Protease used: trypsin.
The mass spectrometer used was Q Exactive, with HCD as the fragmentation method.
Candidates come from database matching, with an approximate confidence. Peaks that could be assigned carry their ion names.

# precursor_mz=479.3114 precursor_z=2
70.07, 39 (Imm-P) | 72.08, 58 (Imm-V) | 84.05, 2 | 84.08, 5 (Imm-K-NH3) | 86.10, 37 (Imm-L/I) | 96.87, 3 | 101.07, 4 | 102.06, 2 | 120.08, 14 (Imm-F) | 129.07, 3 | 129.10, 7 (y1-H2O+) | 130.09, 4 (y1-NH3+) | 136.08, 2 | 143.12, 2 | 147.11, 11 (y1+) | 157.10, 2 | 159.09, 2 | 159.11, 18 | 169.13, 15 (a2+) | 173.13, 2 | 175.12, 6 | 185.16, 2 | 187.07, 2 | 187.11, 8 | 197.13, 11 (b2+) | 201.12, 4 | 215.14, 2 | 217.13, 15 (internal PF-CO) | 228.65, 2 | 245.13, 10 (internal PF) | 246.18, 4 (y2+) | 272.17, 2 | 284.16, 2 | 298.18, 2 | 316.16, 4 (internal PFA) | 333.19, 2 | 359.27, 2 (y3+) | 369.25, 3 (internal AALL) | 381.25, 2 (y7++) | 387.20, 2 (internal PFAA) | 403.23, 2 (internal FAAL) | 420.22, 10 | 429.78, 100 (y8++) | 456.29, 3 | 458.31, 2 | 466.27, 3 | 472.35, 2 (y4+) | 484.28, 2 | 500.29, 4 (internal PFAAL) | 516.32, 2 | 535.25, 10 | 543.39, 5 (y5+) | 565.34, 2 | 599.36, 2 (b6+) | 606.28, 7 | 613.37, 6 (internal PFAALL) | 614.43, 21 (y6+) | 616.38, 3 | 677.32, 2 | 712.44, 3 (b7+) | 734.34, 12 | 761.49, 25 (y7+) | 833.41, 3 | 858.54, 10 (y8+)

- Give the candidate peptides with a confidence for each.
  1. VPFAALLVK (99%)